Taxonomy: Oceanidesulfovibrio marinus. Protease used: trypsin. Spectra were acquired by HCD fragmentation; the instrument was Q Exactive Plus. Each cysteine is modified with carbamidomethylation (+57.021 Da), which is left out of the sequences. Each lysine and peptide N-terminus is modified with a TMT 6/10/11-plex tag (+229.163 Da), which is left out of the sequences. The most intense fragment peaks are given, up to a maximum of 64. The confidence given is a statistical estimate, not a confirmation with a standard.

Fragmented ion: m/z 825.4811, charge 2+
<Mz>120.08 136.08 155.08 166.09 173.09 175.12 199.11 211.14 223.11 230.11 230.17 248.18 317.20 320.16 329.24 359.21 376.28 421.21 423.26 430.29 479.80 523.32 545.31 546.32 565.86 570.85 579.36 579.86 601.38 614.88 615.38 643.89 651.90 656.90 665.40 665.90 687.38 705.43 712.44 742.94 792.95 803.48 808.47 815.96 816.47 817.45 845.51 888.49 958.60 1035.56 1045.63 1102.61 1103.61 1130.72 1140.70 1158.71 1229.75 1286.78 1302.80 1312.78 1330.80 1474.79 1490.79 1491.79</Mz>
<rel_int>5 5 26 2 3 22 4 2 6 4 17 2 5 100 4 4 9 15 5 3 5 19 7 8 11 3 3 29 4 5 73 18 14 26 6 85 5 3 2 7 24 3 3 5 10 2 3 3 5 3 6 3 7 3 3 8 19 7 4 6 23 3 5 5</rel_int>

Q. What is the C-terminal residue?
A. F, phenylalanine.

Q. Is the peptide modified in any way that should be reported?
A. No.

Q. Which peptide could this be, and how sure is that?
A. EKEISIATPGF
Probability: 99%
Lower-ranked matches: none found

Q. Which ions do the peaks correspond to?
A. 120.08 (imm F), 155.08 (int(PG)), 166.09 (y1), 173.09 (int(AT)), 199.11 (int(TP)), 223.11 (y2), 230.17 (cleaved tag), 320.16 (y3), 359.21 (b1), 421.21 (y4), 523.32 (b5^2), 570.85 (b6-H2O^2), 579.86 (b6^2), 615.38 (b7^2), 656.90 (b8-H2O^2), 665.90 (b8^2), 705.43 (b9-H2O^2), 742.94 (b10^2), 816.47 (precursor-H2O^2), 845.51 (b3), 958.60 (b4), 1045.63 (b5), 1130.72 (a6), 1140.70 (b6-H2O), 1158.71 (b6), 1229.75 (b7), 1302.80 (a8), 1312.78 (b8-H2O), 1330.80 (b8)

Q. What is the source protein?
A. Tripartite tricarboxylate transporter substrate binding protein (DQK91_02585, A0A6P1ZQS4), residues 147 to 157.